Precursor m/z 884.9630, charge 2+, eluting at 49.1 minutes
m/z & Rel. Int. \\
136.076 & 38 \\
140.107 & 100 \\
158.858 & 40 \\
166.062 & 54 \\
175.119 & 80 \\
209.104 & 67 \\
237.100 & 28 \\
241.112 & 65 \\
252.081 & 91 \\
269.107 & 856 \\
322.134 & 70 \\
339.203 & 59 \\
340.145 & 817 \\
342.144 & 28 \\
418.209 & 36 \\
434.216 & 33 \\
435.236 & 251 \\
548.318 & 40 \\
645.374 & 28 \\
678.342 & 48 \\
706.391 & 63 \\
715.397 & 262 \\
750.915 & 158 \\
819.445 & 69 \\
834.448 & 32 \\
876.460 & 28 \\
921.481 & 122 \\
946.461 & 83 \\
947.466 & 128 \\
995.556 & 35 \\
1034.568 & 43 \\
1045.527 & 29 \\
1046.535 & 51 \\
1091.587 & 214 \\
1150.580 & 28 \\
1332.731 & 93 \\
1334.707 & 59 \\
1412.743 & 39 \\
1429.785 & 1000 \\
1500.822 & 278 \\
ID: MHAPGK[+56.0262]GLSQSALPYR
Certainty: 0.80
Neutral mass: 1767.911 Da
Peak annotations:
175.119 y1 +R
435.236 y3 +PY
548.318 y4 +L
706.391 y6 +SA
834.448 y7 +Q
921.481 y8 +S
1034.568 y9 +L
1091.587 y10 +G
1332.731 y12 +GK[+56.0262]
1429.785 y13 +P
715.397 y13++
1500.822 y14 +A
750.915 y14++
819.445 y15++ +H
269.107 b2 +MH
340.145 b3 +A
678.342 b6 +PGK[+56.0262]
1150.580 b11
418.209 y3-NH3
322.134 b3-H2O
1045.527 b10-H2O
241.112 a2
209.104 internal HA
339.203 internal PGK[+56.0262]
136.076 immonium Y

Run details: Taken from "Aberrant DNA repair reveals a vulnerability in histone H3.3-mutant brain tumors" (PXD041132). Species: Homo sapiens. The sample: strain: U2OS; material: cells (histone gel bands from total extract). Digestion enzyme: trypsin. Instrument: Q Exactive HF; fragmentation: HCD.